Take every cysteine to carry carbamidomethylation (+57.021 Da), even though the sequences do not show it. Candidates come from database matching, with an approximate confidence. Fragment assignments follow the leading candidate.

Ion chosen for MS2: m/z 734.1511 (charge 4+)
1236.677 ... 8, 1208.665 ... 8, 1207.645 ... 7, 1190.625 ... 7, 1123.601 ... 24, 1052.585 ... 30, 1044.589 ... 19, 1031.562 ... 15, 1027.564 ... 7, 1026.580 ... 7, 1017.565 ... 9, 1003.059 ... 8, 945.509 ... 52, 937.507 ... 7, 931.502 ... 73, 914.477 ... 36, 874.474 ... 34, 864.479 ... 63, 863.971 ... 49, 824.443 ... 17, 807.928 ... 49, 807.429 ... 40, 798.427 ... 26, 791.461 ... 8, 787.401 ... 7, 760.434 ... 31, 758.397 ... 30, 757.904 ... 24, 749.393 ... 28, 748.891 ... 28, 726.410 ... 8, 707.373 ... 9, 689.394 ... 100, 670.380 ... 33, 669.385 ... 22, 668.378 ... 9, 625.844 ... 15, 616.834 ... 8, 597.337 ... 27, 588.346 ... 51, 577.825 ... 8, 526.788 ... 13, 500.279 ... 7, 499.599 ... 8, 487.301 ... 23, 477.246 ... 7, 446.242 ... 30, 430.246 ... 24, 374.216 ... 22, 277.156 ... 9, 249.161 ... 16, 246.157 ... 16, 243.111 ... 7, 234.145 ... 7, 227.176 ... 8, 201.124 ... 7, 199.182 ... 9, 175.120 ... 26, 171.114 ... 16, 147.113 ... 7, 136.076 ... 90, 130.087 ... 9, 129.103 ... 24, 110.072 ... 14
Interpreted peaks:
y6	689.394
imm. Y	136.076
y9	931.502
b15^2+i	864.479
b16^2	945.509
y5	588.346
b14^2+i	807.928
b15^2	863.971
b14^2	807.429
y9-NH3	914.477
y8	874.474
y7	760.434
b9	1052.585
b13-NH3^2	749.393
b13-H2O^2	748.891
y1	175.120
b14-H2O^2	798.427
b2^2	129.103
b13^2	757.904
y4	487.301
y3	374.216
y10	1044.589
int LY-CO	249.161
y2	246.157
int LG	171.114
b11^2	625.844
imm. H	110.072
b9^2	526.788
int LY	277.156
b17^3	668.378
b12^2	707.373
b11-H2O^2	616.834
y10-H2O	1026.580
int GNA	243.111
y11	1207.645
y10-NH3	1027.564
int TV	201.124
y11-NH3	1190.625
Plausible peptides:
1. KKLHITSEDPTYTVLYLGNATTIQAR: high, 99%
Molecular formula: C131H213N35O41 | Calculated monoisotopic mass: 2932.5658 Da | Bonds covered: 17 of 25 | From protein: Protein FAM43A (FAM43A, Q8N2R8) | Protein positions: 59-84 | Precursor neutral mass: 2932.575 Da | Order not fixed by the main ion series: L3-D9, P10-T11

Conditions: The sample was prepared from Homo sapiens. Enzyme: trypsin. Frag. method: HCD.